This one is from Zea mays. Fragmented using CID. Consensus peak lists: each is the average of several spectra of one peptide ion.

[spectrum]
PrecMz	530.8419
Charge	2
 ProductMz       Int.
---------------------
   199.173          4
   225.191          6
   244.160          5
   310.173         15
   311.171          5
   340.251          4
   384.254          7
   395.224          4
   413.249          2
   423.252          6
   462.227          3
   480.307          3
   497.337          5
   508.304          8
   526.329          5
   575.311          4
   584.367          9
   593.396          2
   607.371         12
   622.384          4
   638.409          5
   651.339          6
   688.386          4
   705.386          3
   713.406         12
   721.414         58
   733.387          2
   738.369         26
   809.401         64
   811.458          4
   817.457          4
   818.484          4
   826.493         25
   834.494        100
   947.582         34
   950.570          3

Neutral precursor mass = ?
With 1.00728 as the proton mass, (m/z − 1.00728) × 2 = 1059.669 Da.

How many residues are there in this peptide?
9 residues in total.

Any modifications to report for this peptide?
No modifications to list.

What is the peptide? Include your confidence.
{"ILLNALIYK": "99%"}

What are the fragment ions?
m/z 199.173: a2+
m/z 310.173: y2+
m/z 311.171: y2+ M+1
m/z 340.251: b3+
m/z 423.252: y3+
m/z 508.304: b5-NH3+
m/z 607.371: y5+
m/z 638.409: b6+
m/z 721.414: y6+
m/z 817.457: y7-NH3+
m/z 834.494: y7+
m/z 947.582: y8+

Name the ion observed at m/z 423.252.
That peak, m/z 423.252, is y3+: the last 3 residues (IYK), charge 1+.

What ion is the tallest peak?
The peak at m/z 834.494 is assigned to y7+, which represents the last 7 residues (LNALIYK), charge 1+.

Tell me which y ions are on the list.
y2, y3, y5, y6, y7 and y8.